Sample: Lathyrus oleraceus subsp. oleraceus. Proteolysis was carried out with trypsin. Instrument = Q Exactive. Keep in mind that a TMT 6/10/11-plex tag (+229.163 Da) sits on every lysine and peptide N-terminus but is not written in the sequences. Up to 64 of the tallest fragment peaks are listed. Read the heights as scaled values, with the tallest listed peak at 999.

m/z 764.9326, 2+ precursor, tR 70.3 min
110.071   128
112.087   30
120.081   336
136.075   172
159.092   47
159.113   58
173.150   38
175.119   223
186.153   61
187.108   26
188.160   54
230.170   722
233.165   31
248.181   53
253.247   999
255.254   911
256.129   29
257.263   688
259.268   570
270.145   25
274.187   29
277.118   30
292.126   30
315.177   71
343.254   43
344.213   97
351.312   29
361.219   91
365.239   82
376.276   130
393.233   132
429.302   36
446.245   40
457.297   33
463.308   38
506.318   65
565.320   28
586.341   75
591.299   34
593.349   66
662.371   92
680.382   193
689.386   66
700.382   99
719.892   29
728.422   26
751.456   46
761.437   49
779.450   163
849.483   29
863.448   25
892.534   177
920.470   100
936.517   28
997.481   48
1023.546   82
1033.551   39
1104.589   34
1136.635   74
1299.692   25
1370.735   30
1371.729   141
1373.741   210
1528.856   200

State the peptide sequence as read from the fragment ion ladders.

For the precursor at m/z 764.9326 in charge state 2+, the neutral mass is 1527.851 Da.

For the y series, read from the C-terminus and start from water plus a proton (19.018):
y1 175.119: +156.101 = R
y2 274.187: +99.068 = V
y3 361.219: +87.032 = S
y ion 849.483: +488.264 = a gap of unknown composition
y ion 936.517: +87.034 = S
y ion 1023.546: +87.029 = S
y ion 1136.635: +113.089 = L/I
MH+ exceeds the last y ion by 392.22, corresponding to Y with the terminal +229.16

Reading from the N-terminal end, the b series starts at a proton (1.007):
b1 393.233: +392.226 = Y with the terminal +229.16
b2 506.318: +113.085 = L/I
b3 593.349: +87.031 = S
b4 680.382: +87.033 = S
b5 779.450: +99.068 = V
b6 892.534: +113.084 = L/I

From b 892.534, y 361.219 and the neutral mass: 276.11 = a gap that fits E + F (order open)

Sequence with mass gaps: YLSSVL[gap 276.11]SVR. L is written for L/I.

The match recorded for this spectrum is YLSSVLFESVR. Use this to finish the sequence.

- FE: calculated 276.111, observed 276.11
The peptide's calculated mass is 1527.850 Da.

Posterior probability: 99%
Assignments:
  175.12 y1
  274.19 y2
  361.22 y3
  849.48 y7
  936.52 y8
  1023.55 y9
  1136.64 y10
  393.23 b1
  506.32 b2
  593.35 b3
  680.38 b4
  779.45 b5
  892.53 b6
  662.37 b4-H2O
  761.44 b5-H2O
  365.24 a1
  751.46 a5
  1528.86 precursor
  112.09 immonium R-NH3
  120.08 immonium F
  136.08 immonium Y
  230.17 intact tag